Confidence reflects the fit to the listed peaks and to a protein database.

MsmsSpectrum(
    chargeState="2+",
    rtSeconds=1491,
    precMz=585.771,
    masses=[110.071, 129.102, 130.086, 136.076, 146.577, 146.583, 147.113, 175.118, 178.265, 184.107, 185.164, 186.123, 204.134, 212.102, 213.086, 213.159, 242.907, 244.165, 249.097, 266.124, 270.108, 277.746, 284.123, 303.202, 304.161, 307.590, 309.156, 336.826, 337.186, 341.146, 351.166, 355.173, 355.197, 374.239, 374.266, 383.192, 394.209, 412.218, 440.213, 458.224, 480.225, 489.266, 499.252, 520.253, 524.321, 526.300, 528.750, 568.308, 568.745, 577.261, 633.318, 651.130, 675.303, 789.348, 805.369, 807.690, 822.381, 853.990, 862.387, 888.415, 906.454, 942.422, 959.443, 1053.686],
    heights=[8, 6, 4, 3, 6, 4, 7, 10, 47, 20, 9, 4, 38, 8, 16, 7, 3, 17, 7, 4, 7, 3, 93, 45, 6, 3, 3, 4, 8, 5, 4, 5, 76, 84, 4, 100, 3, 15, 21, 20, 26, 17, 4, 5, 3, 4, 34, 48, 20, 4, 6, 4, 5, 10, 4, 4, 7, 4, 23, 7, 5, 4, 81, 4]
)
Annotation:
175.118: y1
304.161: y2
633.318: y5
805.369: y7
862.387: y8
959.443: y9
480.225: y9++
528.750: y10++
212.102: b2
309.156: b3
942.422: y9-NH3
184.107: a2
577.261: prec-NH3++
Assignment: NPPGGDSLEER
Reliability: secure
Modified residues: none
Formula: C47H75N15O20
Share of listed intensity explained: 21%
Cleavages seen: 7 of 10
From protein: Cell cycle control protein 50A (TMEM30A, A0A096NYP1)
Residues: 321-331
Precursor neutral mass: 1169.527 Da
Residues whose order the peaks leave open: G5-D6, S7-E9

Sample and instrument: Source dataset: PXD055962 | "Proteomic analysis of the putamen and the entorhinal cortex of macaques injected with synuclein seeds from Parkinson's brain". Sample details: organism: Papio (baboon). The protease here was trypsin. Instrument: Orbitrap Fusion Lumos, HCD.